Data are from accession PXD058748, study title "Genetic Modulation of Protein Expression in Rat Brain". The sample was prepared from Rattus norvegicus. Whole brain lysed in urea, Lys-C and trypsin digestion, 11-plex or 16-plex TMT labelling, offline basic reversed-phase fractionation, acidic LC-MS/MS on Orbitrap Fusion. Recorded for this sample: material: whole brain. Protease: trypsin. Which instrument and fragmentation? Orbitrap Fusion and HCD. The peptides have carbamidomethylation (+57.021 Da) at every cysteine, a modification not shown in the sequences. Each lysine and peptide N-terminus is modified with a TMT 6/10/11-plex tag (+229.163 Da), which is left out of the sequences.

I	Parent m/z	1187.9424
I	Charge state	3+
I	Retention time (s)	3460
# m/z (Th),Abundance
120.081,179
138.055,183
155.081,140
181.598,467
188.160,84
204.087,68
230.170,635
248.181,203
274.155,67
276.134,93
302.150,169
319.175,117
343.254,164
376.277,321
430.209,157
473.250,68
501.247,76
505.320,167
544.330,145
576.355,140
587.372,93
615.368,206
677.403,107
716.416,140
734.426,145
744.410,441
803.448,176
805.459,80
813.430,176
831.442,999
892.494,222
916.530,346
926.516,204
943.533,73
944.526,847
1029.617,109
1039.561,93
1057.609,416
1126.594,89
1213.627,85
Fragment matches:
  120.081 Imm-F
  155.081 internal-PG
  230.170 tag ion
  276.134 internal-FQ
  302.150 internal-PGF
  343.254 b1
  376.277 y1
  430.209 internal-PGFQ
  501.247 internal-PGFQA
  505.320 y2
  544.330 b4
  576.355 y3
  587.372 a5
  615.368 b5
  677.403 y4
  716.416 y5-18
  734.426 y5
  744.410 b6
  803.448 a7
  805.459 y6
  813.430 b7-18
  831.442 b7
  892.494 y7
  916.530 a8
  926.516 b8-18
  944.526 b8
  1029.617 a9
  1039.561 y8
  1057.609 b9
  1126.594 y9
  1213.627 y10
Sequence: LGGSAESLIPGFQATQGDAFATSSFSAGTAEK
ID confidence: 0.99
Chemical formula: C151[13C]8H247N37[15N]2O53 | Calculated mass: 3560.8041 Da | Error: +0.4 ppm | Cleavages seen: 17 of 31 | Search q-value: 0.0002 | Precursor neutral mass: 3560.805 Da | Order not shown by the fragments: G2-S4, P10-T22